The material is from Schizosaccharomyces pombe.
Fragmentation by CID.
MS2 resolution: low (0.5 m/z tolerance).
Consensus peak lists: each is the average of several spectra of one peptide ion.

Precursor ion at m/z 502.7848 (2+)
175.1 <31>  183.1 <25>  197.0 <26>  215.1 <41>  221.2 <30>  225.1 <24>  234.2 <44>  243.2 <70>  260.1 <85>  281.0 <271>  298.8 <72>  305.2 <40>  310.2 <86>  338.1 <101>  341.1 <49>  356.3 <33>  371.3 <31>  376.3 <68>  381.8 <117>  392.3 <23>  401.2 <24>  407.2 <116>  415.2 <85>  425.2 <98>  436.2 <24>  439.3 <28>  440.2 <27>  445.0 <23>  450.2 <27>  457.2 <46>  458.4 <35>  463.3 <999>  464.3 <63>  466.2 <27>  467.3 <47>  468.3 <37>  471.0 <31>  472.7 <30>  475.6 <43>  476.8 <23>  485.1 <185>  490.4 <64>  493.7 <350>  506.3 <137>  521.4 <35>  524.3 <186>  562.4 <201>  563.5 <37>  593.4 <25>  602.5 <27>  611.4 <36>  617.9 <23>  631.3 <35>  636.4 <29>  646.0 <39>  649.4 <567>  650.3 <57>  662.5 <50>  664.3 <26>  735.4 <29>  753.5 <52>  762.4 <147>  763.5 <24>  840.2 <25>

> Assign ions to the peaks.
y(2) +SK	234.2
y(3) +A	305.2
y(4) +A	376.3
y(5) +S	463.3
y(6) +V	562.4
y(7) +S	649.4
y(8) +I	762.4
y(8)^2	381.8
b(2) +EL	243.2
b(3) +I	356.3
b(2)-18	225.1
b(4)-18	425.2
b(5)-18	524.3
b(6)-18	611.4
b(8)-18	753.5
a(2)	215.1
p-18^2	493.7
y(5) M+1	464.3
y(6) M+1	563.5
y(7) M+1	650.3
y(8) M+1	763.5

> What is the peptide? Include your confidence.
ELISVSAASK - 99%

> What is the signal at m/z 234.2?
The peak at m/z 234.2 comes from y(2), that is, the last 2 residues (SK), charge 1+.

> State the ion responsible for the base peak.
The peak at m/z 463.3 is y(5): the last 5 residues (SAASK), charge 1+.